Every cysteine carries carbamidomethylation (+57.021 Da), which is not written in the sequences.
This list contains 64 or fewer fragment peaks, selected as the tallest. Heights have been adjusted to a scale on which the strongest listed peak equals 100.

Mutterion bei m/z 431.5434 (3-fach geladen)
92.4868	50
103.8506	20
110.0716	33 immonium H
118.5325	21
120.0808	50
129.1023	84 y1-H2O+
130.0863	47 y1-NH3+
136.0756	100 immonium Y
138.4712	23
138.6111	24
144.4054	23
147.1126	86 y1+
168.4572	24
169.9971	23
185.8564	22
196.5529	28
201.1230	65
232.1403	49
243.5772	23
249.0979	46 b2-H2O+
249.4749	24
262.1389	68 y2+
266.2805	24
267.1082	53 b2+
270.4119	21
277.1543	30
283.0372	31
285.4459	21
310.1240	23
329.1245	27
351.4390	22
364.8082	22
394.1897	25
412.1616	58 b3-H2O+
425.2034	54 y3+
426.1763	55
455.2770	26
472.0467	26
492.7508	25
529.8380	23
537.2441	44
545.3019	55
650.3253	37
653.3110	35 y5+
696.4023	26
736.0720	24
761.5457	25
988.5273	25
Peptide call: EHYPLDLYDK, probability 99%
Matched intensity: 37%
Bonds covered: 5 of 9
Taxon: Sparus aurata
Observed mass: 1291.608 Da
Order not shown by the fragments: E1-H2, Y3-L5, D6-L7

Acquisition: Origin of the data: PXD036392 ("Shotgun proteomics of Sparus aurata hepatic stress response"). The analysed material came from Sparus aurata. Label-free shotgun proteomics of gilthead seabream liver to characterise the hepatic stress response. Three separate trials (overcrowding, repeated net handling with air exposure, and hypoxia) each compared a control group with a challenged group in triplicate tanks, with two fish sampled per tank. Proteolysis: trypsin. Instrument used: Q Exactive.